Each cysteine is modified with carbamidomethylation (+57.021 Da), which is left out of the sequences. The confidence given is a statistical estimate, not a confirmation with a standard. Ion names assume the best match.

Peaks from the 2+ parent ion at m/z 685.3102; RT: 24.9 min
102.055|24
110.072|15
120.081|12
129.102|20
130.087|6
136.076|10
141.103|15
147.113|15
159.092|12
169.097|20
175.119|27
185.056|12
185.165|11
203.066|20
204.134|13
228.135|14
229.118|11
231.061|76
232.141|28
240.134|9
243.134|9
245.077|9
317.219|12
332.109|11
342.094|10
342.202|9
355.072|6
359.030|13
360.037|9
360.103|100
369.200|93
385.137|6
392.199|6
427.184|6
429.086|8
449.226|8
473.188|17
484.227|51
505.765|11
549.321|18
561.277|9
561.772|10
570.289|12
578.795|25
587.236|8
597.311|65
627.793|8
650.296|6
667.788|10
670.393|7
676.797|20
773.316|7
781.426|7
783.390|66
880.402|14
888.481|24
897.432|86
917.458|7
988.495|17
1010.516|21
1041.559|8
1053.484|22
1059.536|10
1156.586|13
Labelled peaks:
102.055: immonium E
110.072: immonium H
159.092: immonium W
175.119: y1
203.066: a2
228.135: int LN
229.118: int LD
231.061: b2
232.141: y2
243.134: int EL
245.077: int DE
332.109: a3
342.094: b3-H2O
360.103: b3
369.200: y3
392.199: y6 2+
473.188: b4
484.227: y4
505.765: y8 2+
561.277: y9-H2O 2+
561.772: y9-NH3 2+
570.289: y9 2+
587.236: b5
597.311: y5
627.793: y10 2+
676.797: p-NH3 2+
773.316: b6
783.390: y6
880.402: y7-NH3
897.432: y7
1010.516: y8
ID: DDELNWLDHGR (firm)
PTMs: none
Mass error: +0.0 ppm
From protein: Talin-1 (TLN1, Q9Y490)
Neutral mass: 1368.606 Da

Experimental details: The specimen is from Homo sapiens. Conditions of this sample: run type: fraction series; strain: Hep3B; material: cells; health: hepatocellular carcinoma; method: Q Exactive, data-dependent LC-MS/MS; fraction: fraction 21. Fragmentation method: HCD.